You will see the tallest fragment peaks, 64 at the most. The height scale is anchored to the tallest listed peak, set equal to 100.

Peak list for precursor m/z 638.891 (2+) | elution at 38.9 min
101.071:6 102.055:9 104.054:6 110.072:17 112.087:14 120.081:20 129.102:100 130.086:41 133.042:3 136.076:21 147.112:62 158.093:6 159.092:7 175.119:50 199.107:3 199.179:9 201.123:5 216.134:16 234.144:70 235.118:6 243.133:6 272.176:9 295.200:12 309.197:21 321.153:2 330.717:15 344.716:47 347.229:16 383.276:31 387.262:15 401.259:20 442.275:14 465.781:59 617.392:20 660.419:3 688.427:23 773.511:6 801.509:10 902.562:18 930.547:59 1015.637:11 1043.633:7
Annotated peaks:
imm E: 102.055
imm H: 110.072
imm R-NH3: 112.087
y1-H2O: 129.102
y1-NH3: 130.086
y1: 147.112
a2: 199.179
internal LS: 201.123
y2-H2O: 216.134
y2: 234.144
internal PH: 235.118
internal LE: 243.133
b5^2: 309.197
b6^2: 344.716
y3: 347.229
b3: 383.276
b7^2: 401.259
b8^2: 465.781
b5: 617.392
b6: 688.427
a7: 773.511
b7: 801.509
a8: 902.562
b8: 930.547
a9: 1015.637
b9: 1043.633
Peptide call: LLRPHALELSK
Match confidence: 0.99
Other possibilities: none close
Elemental formula: C58H101N17O15
Intensity explained: 79%
Cleavages seen: 7 of 10
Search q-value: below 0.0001
Neutral mass: 1275.767 Da

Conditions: Taxon: Arabidopsis thaliana. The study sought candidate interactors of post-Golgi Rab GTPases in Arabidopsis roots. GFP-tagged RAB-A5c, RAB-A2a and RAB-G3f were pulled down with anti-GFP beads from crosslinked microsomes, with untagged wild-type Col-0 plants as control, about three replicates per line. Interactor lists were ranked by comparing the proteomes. Sample conditions: strain: Col-0; material: roots; treatment: naphthyl acetic acid; dose: 5 µM; time: 3 days after treatment (17 days growth); medium: 0.3x Murashige and Skoog, 1% sucrose, liquid; extract: anti-GFP co-immunoprecipitation of crosslinked microsomes. Proteolytic enzyme: trypsin. Spectra from Q Exactive.